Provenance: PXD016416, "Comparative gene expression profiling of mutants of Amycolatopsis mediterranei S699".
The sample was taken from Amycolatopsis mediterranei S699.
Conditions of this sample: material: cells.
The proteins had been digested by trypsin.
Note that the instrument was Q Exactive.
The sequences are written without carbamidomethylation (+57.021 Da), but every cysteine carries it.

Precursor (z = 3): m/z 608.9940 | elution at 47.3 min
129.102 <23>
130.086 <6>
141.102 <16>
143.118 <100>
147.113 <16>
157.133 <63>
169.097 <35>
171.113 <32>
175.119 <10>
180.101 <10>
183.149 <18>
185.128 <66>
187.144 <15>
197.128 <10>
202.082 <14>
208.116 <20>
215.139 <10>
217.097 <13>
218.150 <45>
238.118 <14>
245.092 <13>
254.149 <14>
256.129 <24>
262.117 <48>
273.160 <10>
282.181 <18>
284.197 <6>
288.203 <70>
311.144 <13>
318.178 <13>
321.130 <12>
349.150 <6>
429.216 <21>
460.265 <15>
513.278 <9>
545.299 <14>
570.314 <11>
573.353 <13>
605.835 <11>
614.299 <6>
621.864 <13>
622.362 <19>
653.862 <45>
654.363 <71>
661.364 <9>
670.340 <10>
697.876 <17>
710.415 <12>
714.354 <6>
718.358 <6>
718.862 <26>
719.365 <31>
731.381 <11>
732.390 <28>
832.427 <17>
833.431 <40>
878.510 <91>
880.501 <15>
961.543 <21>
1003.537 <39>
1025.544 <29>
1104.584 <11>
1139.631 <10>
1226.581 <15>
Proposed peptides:
1. GLFNSPAIM[Oxidation]PAHILEAK | 99%
PTMs: oxidation on M9 | Chemical formula: C83H133N21O23S | Calculated monoisotopic mass: 1823.9604 Da | Matched intensity: 45% | Backbone bonds with an ion: 9 of 16 | Protein: Dipeptide/oligopeptide ABC transporter periplasmic protein (RAM_41245, A0A9R0P5V1) | Precursor neutral mass: 1823.960 Da | Residues whose order the peaks leave open: G1-L2, N4-S5, P6-I8, P10-A11, I13-E15
Ions assigned: 147.113: y1, 218.150: y2, 573.353: y5, 710.415: y6, 878.510: y8, 1025.544: y9, 513.278: y9++, 653.862: y12++, 171.113: b2, 318.178: b3, 129.102: y1-H2O, 130.086: y1-NH3, 961.543: y9-CH4SO, 621.864: y12-CH4SO++, 731.381: b14-NH3++, 143.118: a2, 238.118: SPA-H2O internal, 256.129: SPA internal, 282.181: PAI internal, 349.150: FNS internal, 429.216: PAIM[Oxidation] internal, 661.364: PAHILE internal, 622.362: y12-CH4SO++ M+1, 654.363: y12++ M+1